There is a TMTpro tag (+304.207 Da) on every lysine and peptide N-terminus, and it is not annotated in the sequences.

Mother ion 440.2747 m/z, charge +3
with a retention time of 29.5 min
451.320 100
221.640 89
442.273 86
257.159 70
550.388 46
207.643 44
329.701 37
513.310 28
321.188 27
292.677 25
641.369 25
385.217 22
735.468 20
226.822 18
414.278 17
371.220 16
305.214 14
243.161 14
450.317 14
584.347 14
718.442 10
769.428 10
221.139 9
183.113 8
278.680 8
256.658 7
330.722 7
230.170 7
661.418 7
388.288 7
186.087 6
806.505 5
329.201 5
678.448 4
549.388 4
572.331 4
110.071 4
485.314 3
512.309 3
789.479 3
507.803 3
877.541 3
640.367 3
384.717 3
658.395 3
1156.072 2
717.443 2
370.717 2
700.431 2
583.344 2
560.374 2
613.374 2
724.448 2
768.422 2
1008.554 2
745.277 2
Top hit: HAAGQVK (confidence 0.99)
Theoretical neutral mass: 1317.8014 Da; Precursor error: +0.6 ppm; Intensity explained: 72%; Bond coverage: 6 of 6
Peaks accounted for: immonium H (110.071) | int GQ (186.087) | b1++ (221.640) | b2++ (257.159) | b3++ (292.677) | tag ion (305.214) | b4++ (321.188) | b5++ (385.217) | a1+ (414.278) | b1+ (442.273) | y1+ (451.320) | a2+ (485.314) | b2+ (513.310) | y2+ (550.388) | b3+ (584.347) | a4+ (613.374) | b4+ (641.369) | y3-NH3+ (661.418) | y3+ (678.448) | y4-NH3+ (718.442) | y4+ (735.468) | b5+ (769.428) | y5-NH3+ (789.479) | y5+ (806.505) | y6+ (877.541)

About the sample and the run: Proteins were digested with trypsin. The mass spectrometer used for acquisition was Orbitrap Fusion Lumos.